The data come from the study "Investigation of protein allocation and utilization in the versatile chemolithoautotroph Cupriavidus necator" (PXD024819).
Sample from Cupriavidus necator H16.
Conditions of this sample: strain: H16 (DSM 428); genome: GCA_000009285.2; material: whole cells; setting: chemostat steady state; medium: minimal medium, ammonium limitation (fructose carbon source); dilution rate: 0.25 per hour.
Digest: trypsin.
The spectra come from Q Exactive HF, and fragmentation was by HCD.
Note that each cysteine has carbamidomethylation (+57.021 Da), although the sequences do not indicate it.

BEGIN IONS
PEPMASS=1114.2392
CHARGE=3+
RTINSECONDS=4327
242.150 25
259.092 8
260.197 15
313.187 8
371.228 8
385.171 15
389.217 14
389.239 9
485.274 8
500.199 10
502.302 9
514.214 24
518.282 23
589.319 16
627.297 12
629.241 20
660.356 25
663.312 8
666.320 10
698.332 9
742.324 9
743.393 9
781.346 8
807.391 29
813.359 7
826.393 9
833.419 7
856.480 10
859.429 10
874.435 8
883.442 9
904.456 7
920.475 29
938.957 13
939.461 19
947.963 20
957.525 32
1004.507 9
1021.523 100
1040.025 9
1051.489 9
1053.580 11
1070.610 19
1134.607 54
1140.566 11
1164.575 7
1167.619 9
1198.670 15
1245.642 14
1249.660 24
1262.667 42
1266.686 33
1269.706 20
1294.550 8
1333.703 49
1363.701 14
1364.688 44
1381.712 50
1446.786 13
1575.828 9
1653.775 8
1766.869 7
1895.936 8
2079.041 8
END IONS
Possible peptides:
1) QIFLVDTHVNVDPSAEELAQITLM[Oxidation]AAEELK: tentative, 60%
2) QIFLVDTHVNVDPTADELAQITLM[Oxidation]AAEELK: doubtful, 35%
Precursor neutral mass: 3339.696 Da
Assignments (first sequence): 1021.523 [y9], 1134.607 [y10], 1381.712 [b12], 1333.703 [y12], 1364.688 [b12-NH3], 1262.667 [y11], 1266.686 [b11], 957.525 [y9-CH4SO], 807.391 [y7], 920.475 [y8], 242.150 [b2], 660.356 [y6], 1249.660 [b11-NH3], 514.214 [int. PSAEE], 518.282 [y4], 947.963 [b17^2+], 1269.706 [y12-CH4SO], 939.461 [b17-H2O^2+ M+1], 1070.610 [y10-CH4SO], 589.319 [y5], 385.171 [int. PSAE], 1198.670 [y11-CH4SO], 260.197 [y2], 1245.642 [y11-NH3], 1363.701 [b12-H2O], 389.217 [b3], 938.957 [b17-H2O^2+], 1446.786 [y13], 627.297 [int. PSAEEL], 1053.580 [b9], 856.480 [y8-CH4SO], 883.442 [b16^2+], 1004.507 [b18^2+], 389.239 [y3], 502.302 [b4], 1575.828 [y14], 1167.619 [b10], 743.393 [y7-CH4SO], 1040.025 [b19^2+], 485.274 [b4-NH3], 874.435 [b16-H2O^2+], 259.092 [int. EE], 2079.041 [b19], 313.187 [int. VNV], 371.228 [y3-H2O]